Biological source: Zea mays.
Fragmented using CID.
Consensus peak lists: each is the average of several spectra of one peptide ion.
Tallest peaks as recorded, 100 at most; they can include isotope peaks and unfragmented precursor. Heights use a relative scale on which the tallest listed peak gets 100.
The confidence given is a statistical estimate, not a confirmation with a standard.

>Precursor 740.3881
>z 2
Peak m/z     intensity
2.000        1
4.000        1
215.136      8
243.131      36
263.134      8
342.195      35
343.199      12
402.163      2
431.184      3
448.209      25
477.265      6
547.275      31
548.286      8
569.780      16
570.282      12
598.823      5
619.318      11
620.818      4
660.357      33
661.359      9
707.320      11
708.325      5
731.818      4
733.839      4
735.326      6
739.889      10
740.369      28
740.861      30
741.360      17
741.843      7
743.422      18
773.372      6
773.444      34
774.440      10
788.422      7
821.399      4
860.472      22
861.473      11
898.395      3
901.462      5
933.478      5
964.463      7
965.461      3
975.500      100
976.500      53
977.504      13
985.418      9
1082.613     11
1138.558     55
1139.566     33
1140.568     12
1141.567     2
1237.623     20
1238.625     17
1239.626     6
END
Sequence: LEVYN[Deamidated]SIIVESGR
Estimated confidence: 99%
Alternative assignments: none found
PTMs: deamidation on N5
Formula: C65H106N16O23
Calculated mass: 1478.7617 Da
Matched intensity: 86%
Backbone bonds with an ion: 8 of 12
Order not shown by the fragments: L1-E2, E10-R13
Ion assignments: 448.209 y4, 547.275 y5, 660.357 y6, 773.444 y7, 860.472 y8, 975.500 y9, 1138.558 y10, 569.780 y10^2, 1237.623 y11, 619.318 y11^2, 243.131 b2, 342.195 b3, 707.320 b6, 933.478 b8, 431.184 y4-NH3, 215.136 a2, 740.369 precursor^2, 263.134 internal-VY, 343.199 b3+i, 548.286 y5+i, 570.282 y10^2+i, 661.359 y6+i, 708.325 b6+i, 740.861 precursor^2+i, 741.360 precursor^2+2i, 774.440 y7+i, 861.473 y8+i, 976.500 y9+i, 977.504 y9+2i, 1139.566 y10+i, 1140.568 y10+2i, 1141.567 y10+3i, 1238.625 y11+i, 1239.626 y11+2i